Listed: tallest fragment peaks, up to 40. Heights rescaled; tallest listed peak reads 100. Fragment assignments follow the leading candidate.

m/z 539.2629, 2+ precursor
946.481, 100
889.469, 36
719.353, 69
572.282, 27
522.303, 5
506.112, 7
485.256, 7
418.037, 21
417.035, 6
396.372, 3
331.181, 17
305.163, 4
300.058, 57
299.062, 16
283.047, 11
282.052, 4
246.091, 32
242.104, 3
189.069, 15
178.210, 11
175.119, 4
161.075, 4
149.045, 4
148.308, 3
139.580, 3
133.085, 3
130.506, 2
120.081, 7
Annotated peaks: F immonium at 120.08 | a_2 at 161.08 | y_1 at 175.12 | b_2 at 189.07 | b_3 at 246.09 | y_2-17 at 305.16 | y_3 at 485.26 | y_4 at 572.28 | y_5 at 719.35 | y_7 at 889.47 | y_8 at 946.48
Suggested sequence: MGGLFSYFR
Estimated confidence: near certain
Next best: n/a
Modifications: none
Chemical formula: C51H72N12O12S
Matched intensity: 63%
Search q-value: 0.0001
Measured neutral mass: 1076.511 Da
Residues the ladder does not order: Y7-F8

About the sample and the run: Species in the dataset: Spodoptera frugiperda and Trichoplusia ni. Protein digestion was performed with trypsin. Charge deconvolution was applied to those fragments whose charge was readable.